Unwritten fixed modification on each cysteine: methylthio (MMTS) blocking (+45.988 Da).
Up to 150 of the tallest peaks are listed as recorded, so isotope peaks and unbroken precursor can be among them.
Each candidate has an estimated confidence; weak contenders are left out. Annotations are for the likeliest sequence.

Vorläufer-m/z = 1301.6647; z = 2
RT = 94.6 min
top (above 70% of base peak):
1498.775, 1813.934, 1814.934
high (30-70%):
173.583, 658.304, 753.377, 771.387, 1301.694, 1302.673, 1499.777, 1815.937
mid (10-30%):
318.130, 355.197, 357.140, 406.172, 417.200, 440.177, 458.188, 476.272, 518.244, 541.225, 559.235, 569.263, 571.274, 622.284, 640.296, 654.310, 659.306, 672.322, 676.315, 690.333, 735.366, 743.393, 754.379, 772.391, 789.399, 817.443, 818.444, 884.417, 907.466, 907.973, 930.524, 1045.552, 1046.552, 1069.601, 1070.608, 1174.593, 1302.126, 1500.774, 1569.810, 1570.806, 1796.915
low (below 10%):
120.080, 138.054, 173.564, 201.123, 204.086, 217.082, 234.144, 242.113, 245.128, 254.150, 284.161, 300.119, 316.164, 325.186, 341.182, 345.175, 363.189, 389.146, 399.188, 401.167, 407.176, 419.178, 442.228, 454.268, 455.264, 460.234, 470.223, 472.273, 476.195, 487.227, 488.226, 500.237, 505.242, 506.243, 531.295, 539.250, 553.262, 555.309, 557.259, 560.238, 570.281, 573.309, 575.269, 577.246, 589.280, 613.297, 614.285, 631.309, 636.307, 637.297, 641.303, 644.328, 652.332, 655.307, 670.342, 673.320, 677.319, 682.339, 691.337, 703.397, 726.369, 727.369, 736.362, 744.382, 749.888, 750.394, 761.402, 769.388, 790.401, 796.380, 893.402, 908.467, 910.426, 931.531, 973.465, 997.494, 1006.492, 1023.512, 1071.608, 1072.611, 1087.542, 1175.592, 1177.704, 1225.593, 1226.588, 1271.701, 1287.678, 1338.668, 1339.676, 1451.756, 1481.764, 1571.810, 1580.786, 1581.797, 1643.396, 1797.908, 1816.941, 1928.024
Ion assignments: [(234.144, "y2+ +SK"), (363.189, "y3+ +E"), (476.272, "y4+ +L"), (703.397, "y6+ +NI"), (817.443, "y7+ +N"), (930.524, "y8+ +I"), (1045.552, "y9+ +D"), (1174.593, "y10+ +E"), (1287.678, "y11+ +L"), (1498.775, "y13+ +PN"), (749.888, "y13++"), (1569.810, "y14+ +A"), (1813.934, "y16+ +PF"), (907.466, "y16++"), (201.123, "b2+ +VT"), (417.200, "b4+ +TD"), (518.244, "b5+ +T"), (575.269, "b6+ +G"), (676.315, "b7+ +T"), (789.399, "b8+ +I"), (345.175, "y3-H2O+"), (1796.915, "y16-NH3+"), (284.161, "b3-H2O+"), (399.188, "b4-H2O+"), (500.237, "b5-H2O+"), (557.259, "b6-H2O+"), (658.304, "b7-H2O+"), (771.387, "b8-H2O+"), (761.402, "a8+"), (217.082, "int TD"), (245.128, "int PF"), (300.119, "int TTD-H2O"), (316.164, "int PFA"), (318.130, "int TTD"), (325.186, "int PNL"), (419.178, "int TTDT"), (455.264, "int INNI"), (682.339, "int PNLEDI"), (120.080, "Imm-F"), (659.306, "b7-H2O+ isotope"), (677.319, "b7+ isotope"), (750.394, "y13++ isotope"), (772.391, "b8-H2O+ isotope"), (790.401, "b8+ isotope"), (818.444, "y7+ isotope"), (907.973, "y16++ isotope"), (908.467, "y16++ 2nd isotope"), (931.531, "y8+ isotope"), (1046.552, "y9+ isotope"), (1175.592, "y10+ isotope"), (1499.777, "y13+ isotope"), (1500.774, "y13+ 2nd isotope"), (1570.806, "y14+ isotope"), (1571.810, "y14+ 2nd isotope"), (1797.908, "y16-NH3+ isotope"), (1814.934, "y16+ isotope"), (1815.937, "y16+ 2nd isotope"), (1816.941, "y16+ 3rd isotope")]
Peptide: VTTDTGTIPFAPNLEDINNILESK (0.99)
PTMs: none | Monoisotopic mass: 2601.3174 Da | Mass error: -1.0 ppm | Bond coverage: 17 of 23 | Protein: Cordon-bleu protein-like 1 (Cobll1, Q3UMF0) | Organism: Mus musculus | Measured neutral mass: 2601.315 Da
Likely co-fragmented peptide: NSFGVIPSTPLAIHTPLMPNQSIDVSLPLNTLGPVMK, 3+, precursor 1300.36. Ions: b4+ 406.172, b5+ 505.242, y5+ 531.295, y10+ 1069.601

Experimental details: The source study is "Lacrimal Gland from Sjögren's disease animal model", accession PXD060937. Organism(s): Mus musculus. Proteolytic enzyme: trypsin. Mass spectrometer Orbitrap Fusion ETD, fragmentation HCD.